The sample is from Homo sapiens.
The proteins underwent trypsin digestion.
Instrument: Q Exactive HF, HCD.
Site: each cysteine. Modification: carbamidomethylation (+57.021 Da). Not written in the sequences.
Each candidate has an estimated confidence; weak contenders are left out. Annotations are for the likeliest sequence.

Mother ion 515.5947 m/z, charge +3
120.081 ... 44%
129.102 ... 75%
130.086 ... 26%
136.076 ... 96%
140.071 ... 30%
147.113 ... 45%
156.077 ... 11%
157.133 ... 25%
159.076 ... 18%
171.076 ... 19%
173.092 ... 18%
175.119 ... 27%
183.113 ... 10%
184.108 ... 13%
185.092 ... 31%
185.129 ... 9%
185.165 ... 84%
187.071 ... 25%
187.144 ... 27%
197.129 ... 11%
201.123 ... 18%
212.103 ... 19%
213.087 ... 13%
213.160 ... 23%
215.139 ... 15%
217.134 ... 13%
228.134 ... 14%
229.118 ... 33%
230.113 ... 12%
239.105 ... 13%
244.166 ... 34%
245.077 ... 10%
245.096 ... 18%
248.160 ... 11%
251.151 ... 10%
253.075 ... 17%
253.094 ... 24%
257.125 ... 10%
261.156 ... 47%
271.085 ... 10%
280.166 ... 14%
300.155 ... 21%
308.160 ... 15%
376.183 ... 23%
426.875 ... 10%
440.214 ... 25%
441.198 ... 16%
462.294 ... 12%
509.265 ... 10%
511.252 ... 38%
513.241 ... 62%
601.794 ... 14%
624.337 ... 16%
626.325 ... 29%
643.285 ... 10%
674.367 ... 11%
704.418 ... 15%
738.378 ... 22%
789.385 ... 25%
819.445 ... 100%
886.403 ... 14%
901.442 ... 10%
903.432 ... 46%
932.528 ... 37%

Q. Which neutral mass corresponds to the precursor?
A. 1543.762 Da = 3 × (m/z − 1.00728).

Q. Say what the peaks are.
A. 147.113 y(1), 261.156 y(2), 376.183 y(3), 513.241 y(4), 257.125 y(4)++, 626.325 y(5), 789.385 y(6), 903.432 y(7), 601.794 y(10)++, 230.113 b(2), 129.102 y(1)-H2O, 130.086 y(1)-NH3, 886.403 y(7)-NH3, 212.103 b(2)-H2O, 213.087 b(2)-NH3, 440.214 b(4)-H2O, 441.198 b(4)-NH3, 511.252 b(5)-H2O, 624.337 b(6)-H2O, 738.378 b(7)-H2O, 901.442 b(8)-H2O, 300.155 internal LDA, 136.076 immonium Y

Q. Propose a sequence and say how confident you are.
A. QTLDALNYLHDNK
ID confidence: 99%
Probably mixed in: VLDELTLTK, charge 2, m/z 516.30; its peaks: 213.160 b(2), 248.160 y(2), 462.294 y(4), 704.418 y(6), 819.445 y(7), 932.528 y(8)